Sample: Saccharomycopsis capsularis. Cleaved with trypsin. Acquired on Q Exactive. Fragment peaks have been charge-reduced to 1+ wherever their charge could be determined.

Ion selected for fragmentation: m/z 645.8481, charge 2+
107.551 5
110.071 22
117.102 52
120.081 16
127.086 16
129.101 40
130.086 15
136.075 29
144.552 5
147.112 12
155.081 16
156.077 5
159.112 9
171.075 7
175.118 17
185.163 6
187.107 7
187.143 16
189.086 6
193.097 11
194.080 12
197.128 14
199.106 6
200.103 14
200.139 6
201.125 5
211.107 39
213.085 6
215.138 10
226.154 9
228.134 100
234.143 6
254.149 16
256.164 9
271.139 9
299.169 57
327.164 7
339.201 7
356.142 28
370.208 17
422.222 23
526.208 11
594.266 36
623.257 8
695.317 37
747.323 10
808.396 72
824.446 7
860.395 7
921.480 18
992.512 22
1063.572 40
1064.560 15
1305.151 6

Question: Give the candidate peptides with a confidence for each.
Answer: VQAAILTGDTSSK (0.99)

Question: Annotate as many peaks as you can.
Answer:
| m/z | ion |
|---|---|
| 129.10 | y1-H2O+ |
| 130.09 | y1-NH3+ |
| 147.11 | y1+ |
| 171.08 | TS-H2O internal |
| 187.14 | LT-CO internal |
| 189.09 | TS internal |
| 197.13 | LT-H2O internal |
| 200.10 | QA internal |
| 200.14 | a2+ |
| 211.11 | b2-NH3+ |
| 215.14 | LT internal |
| 228.13 | b2+ |
| 234.14 | y2+ |
| 256.16 | AAI internal |
| 271.14 | QAA internal |
| 299.17 | b3+ |
| 370.21 | b4+ |
| 422.22 | y4+ |
| 594.27 | y6+ |
| 695.32 | y7+ |
| 808.40 | y8+ |
| 921.48 | y9+ |
| 992.51 | y10+ |
| 1063.57 | y11+ |

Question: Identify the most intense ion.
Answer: m/z: 228.134 | Ion: b2+ | Description: the first 2 residues (VQ), charge 1+

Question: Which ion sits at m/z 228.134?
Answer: Peak at m/z 228.134, assigned b2+: the first 2 residues (VQ), charge 1+.

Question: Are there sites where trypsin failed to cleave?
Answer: Missed cleavages: none.